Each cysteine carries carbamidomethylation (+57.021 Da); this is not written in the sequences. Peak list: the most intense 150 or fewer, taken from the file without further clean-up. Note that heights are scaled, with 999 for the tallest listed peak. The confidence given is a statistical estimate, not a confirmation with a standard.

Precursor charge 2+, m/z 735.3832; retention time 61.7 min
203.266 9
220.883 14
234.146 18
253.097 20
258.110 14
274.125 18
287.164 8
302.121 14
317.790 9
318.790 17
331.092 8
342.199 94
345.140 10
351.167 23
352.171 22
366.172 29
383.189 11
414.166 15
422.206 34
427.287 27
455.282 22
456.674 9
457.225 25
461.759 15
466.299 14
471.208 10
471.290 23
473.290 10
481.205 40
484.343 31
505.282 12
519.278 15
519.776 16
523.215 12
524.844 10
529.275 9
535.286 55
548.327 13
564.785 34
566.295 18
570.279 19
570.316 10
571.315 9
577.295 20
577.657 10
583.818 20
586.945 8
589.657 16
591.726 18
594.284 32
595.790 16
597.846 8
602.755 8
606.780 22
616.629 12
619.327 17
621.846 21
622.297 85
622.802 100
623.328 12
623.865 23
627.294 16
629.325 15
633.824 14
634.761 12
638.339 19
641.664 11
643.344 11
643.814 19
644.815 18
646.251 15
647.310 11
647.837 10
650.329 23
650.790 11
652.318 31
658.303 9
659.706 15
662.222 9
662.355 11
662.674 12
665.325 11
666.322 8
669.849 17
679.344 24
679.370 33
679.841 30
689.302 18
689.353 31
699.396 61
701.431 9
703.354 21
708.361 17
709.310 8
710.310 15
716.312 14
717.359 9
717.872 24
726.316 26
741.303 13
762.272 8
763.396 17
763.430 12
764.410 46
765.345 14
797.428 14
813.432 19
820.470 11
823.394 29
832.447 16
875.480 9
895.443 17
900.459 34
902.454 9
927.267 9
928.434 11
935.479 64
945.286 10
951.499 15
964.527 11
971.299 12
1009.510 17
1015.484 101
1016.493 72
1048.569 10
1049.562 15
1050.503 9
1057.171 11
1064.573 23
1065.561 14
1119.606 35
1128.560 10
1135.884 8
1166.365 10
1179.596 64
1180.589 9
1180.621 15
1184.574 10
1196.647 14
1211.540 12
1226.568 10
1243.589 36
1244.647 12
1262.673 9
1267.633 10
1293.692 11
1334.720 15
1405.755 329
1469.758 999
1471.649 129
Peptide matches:
* ILDIDHIDLAM[+15.9949]GK (99%)
Calculated mass: 1468.7596 Da
Precursor error: -5.2 ppm
Share of listed intensity explained: 49%
Bonds covered: 10 of 12
Residues whose order the peaks leave open: G12-K13
Assignments: b3 342.199 | y3 351.167 | y4 422.206 | a4 427.287 | b4 455.282 | y5-CH4SO 471.290 | y5 535.286 | y10^2+ 564.785 | b5 570.316 | y11^2+ 622.297 | y11^2+ M+1 622.802 | b11^2+ 633.824 | y6 650.329 | y12-H2O^2+ 669.849 | b6-H2O 689.353 | y7-CH4SO 699.396 | y7 763.396 | b7 820.470 | y8 900.459 | b8 935.479 | y9 1015.484 | y9 M+1 1016.493 | b9 1048.569 | y10-CH4SO 1064.573 | b10 1119.606 | y10 1128.560 | y11-CH4SO 1179.596 | y11-CH4SO M+1 1180.589 | y11-NH3 1226.568 | y11 1243.589 | prec 1469.758

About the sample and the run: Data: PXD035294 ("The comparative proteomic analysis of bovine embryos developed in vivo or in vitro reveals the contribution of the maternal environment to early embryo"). The sample derives from Bos taurus. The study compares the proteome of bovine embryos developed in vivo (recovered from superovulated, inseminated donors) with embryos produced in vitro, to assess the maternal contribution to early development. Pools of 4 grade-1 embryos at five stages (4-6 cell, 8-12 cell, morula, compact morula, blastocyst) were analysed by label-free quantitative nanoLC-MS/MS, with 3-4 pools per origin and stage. Conditions of this sample: material: pool of 4 embryos; time: 8-12 cell stage. Proteolysis was carried out with trypsin. Spectra were acquired on timsTOF.